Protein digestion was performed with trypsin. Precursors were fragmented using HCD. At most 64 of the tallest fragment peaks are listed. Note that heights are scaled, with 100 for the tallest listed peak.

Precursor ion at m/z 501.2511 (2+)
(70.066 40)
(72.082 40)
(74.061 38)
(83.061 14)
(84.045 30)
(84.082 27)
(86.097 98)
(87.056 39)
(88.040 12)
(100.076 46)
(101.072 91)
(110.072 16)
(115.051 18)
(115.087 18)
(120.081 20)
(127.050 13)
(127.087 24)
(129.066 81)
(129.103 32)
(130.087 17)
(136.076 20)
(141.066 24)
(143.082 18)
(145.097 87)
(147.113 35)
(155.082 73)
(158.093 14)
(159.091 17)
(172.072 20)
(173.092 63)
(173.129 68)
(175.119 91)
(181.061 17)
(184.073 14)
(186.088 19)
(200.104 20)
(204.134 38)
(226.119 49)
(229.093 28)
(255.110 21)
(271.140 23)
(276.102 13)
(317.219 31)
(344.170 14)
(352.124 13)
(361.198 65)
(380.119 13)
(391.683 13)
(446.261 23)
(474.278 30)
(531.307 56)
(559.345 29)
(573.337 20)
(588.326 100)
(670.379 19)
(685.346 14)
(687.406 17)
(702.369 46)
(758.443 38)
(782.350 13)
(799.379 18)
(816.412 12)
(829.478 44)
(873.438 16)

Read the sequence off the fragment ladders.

The precursor ion (m/z 501.2511, charge 2+) has a neutral mass of 1000.488 Da.

y fragments, read from the C-terminus, starting with one water and one proton (19.018):
y1 175.119: +156.101 = R
y2 361.198: +186.079 = W
y3 474.278: +113.080 = L/I
y4 531.307: +57.029 = G
y5 588.326: +57.019 = G
y6 702.369: +114.043 = N
y7 816.412: +114.043 = N
y8 873.438: +57.026 = G
From the final y ion to the full peptide (MH+): 128.06 = possibly Q, or A + G

b fragments, read from the N-terminus, starting with one proton (1.007):
b ion 129.066: +128.059 = possibly Q, or A + G
b ion 186.088: +57.022 = G

What the steps support is [128.059 Da]GNNGGLWR; they leave the rest open. Read L as L or I.

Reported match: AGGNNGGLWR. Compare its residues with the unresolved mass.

AG weighs 128.059, for the gap of 128.059.
The whole peptide comes to 1000.484 Da, against 1000.488 measured.

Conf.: 99%
Peaks accounted for:
588.326: y5
86.097: immonium L/I
175.119: y1
101.072: a2
129.066: b2
361.198: y2
531.307: y4
702.369: y6
87.056: immonium N
474.278: y3
229.093: internal GGN
186.088: b3
799.379: y7-NH3
159.091: immonium W
873.438: y8
158.093: a3
344.170: y2-NH3
685.346: y6-NH3
816.412: y7
Likely co-fragmented peptide: ATAAQIELGK [z=2] - y1 147.113, b2 173.092, y2 204.134, y3 317.219, y4 446.261, y5 559.345, y6 687.406, y7 758.443, y8 829.478